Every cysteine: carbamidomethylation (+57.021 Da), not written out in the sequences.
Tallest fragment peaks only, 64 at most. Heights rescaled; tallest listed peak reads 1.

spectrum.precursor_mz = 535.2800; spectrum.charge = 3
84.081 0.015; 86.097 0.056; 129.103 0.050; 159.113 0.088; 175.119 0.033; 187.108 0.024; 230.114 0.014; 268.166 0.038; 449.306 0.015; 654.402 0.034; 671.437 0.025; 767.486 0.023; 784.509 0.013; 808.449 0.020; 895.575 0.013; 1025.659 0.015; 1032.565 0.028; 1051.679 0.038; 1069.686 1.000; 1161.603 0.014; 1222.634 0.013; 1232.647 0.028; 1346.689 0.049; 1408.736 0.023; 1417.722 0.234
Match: SVANAEQMDRLLTR
ID confidence: fairly high, 90%
Chemical formula: C65H114N22O23S
Precursor mass error: +2.1 ppm
Intensity explained: 29%
Backbone bonds with an ion: 6 of 13
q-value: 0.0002
Measured neutral mass: 1602.818 Da
Annotation:
- 1417.722: y12
- 159.113: a2
- 86.097: imm(L/I)
- 1346.689: y11
- 175.119: y1
- 1032.565: y8
- 1232.647: y10
- 187.108: b2
- 1161.603: y9

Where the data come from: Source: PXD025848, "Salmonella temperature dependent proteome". In terms of species, the sample is from Salmonella enterica subsp. enterica serovar Typhimurium str. 14028S. Conditions of this sample: strain: 14028s (NCTC 12023); genotype: wild type; material: whole cell lysate; treatment: growth temperature 20 °C; medium: LB medium. The peptides result from digestion with trypsin. The measurements were made on Q Exactive.